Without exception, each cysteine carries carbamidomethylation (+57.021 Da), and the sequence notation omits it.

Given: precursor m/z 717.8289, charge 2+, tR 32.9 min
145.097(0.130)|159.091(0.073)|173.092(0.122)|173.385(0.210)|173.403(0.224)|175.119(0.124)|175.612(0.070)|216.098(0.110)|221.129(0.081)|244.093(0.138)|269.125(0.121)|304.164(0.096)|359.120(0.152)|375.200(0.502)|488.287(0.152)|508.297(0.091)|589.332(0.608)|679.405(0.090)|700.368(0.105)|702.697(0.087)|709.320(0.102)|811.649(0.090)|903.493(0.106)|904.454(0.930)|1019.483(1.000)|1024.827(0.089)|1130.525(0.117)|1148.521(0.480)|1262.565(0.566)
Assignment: ATNEDWETIAER (confidence 0.99)
Modified residues: none | Elemental formula: C60H91N17O24 | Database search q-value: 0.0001 | Protein match: DUF885 domain-containing protein (FEAC_05090, A0A0D8FX93) | Order not fixed by the main ion series: A1-T2, W6-E7
Peak annotations:
175.119,y_1+
304.164,y_2+
375.200,y_3+
488.287,y_4+
589.332,y_5+
904.454,y_7+
1019.483,y_8+
1148.521,y_9+
1262.565,y_10+
173.092,b_2+
700.368,y_6-H2O+
269.125,b_3-H2O+
145.097,a_2+
709.320,parent-NH3++
216.098,int TN
244.093,int NE
359.120,int NED
159.091,imm(W)

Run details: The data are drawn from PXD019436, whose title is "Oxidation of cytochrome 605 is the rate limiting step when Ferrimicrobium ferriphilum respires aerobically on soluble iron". This one is from Ferrimicrobium acidiphilum DSM 19497. Proteolytic enzyme: trypsin. Acquisition details: instrument Orbitrap Fusion, fragmentation HCD.